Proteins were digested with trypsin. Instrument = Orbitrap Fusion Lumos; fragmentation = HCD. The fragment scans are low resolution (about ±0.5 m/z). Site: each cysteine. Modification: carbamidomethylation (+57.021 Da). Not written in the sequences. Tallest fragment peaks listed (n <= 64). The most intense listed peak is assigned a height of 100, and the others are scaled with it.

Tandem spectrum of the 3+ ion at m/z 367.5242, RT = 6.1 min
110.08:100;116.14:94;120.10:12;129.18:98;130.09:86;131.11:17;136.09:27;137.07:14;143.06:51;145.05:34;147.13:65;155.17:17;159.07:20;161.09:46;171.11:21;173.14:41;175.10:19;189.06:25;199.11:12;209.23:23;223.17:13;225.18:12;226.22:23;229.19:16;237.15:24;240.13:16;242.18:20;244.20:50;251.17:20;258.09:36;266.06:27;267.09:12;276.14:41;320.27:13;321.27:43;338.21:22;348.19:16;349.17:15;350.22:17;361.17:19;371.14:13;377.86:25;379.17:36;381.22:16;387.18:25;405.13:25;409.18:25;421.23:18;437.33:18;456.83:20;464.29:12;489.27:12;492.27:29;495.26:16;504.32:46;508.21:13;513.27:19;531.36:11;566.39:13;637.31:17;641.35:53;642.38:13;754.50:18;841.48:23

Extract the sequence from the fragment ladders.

Converting the precursor at m/z 367.5242 (3+) to neutral mass gives 1099.551 Da.

y ladder, starting at 19.018 for water plus a proton, read from the C-terminus:
y1 147.13: +128.11 = K/Q
y2 276.14: +129.01 = E
y3 405.13: +128.99 = E
y4 504.32: +99.19 = V
y5 641.35: +137.03 = H
y6 754.50: +113.15 = L/I
y7 841.48: +86.98 = S
From the final y ion to the whole peptide (MH+): 259.08 = perhaps C(+57.02) + V, or K/Q + M (order unknown)

What the steps support is [gap 259.08]SLHVEE(K/Q); they leave the rest open. Any L could be I.

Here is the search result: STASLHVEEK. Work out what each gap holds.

259.08: STA, 259.117 by calculation
Whole peptide: calculated 1099.551 Da, measured 1099.551.

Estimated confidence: high
Assigned peaks:
immonium H 110.08
y1-H2O 129.18
y1 147.13
a2 161.09
b2-H2O 171.11
b2 189.06
y2 276.14
y5++ 321.27
y6++ 377.86
y3-H2O 387.18
y3 405.13
y7++ 421.23
y8++ 456.83
y4 504.32
y5 641.35
y5 M+1 642.38
y6 754.50
y7 841.48